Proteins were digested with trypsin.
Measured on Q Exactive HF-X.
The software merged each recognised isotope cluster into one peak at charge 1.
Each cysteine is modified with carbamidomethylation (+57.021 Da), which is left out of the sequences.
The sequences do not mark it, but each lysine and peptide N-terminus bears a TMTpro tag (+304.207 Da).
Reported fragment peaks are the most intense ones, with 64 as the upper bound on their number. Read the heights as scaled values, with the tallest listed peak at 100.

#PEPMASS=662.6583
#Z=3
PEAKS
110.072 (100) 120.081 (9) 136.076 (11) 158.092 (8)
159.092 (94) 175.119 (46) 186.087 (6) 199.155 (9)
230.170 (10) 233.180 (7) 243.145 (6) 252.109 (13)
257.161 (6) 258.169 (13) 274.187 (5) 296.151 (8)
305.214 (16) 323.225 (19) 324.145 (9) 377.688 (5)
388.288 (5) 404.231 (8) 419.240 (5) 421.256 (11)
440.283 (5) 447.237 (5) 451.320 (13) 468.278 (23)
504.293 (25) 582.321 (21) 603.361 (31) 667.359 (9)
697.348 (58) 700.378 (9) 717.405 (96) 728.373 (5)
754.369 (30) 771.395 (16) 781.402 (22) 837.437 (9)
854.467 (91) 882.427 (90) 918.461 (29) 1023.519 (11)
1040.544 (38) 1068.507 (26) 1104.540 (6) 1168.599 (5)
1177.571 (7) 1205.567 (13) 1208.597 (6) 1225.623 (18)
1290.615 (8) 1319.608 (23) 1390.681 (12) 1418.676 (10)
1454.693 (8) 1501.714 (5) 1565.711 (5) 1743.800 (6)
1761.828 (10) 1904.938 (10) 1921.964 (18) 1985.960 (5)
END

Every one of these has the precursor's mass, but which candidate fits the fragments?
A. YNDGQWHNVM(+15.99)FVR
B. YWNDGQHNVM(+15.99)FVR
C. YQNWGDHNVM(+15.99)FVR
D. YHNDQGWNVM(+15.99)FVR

Select A (YNDGQWHNVM(+15.99)FVR).

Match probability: 99%
Peaks accounted for:
y1+: 175.119
y2+: 274.187
y3+: 421.256
y5+: 667.359
y6+: 781.402
y7+: 918.461
y8+: 1104.540
b1+: 468.278
b2+: 582.321
b3+: 697.348
b4+: 754.369
b5+: 882.427
b6+: 1068.507
b7+: 1205.567
b8+: 1319.608
b9+: 1418.676
b10+: 1565.711
y1-NH3+: 158.092
y2-NH3+: 257.161
y3-NH3+: 404.231
y4-CH4SO+: 504.293
y5-CH4SO+: 603.361
y6-CH4SO+: 717.405
y7-CH4SO+: 854.467
y8-CH4SO+: 1040.544
y9-CH4SO+: 1168.599
y10-CH4SO+: 1225.623
y12-CH4SO+: 1454.693
b10-CH4SO+: 1501.714
a1+: 440.283
a7+: 1177.571
a9+: 1390.681
precursor+: 1985.960
GQ internal: 186.087
HN internal: 252.109
WH-CO internal: 296.151
WH internal: 324.145
H immonium: 110.072
F immonium: 120.081
Y immonium: 136.076
W immonium: 159.092
whole tag: 305.214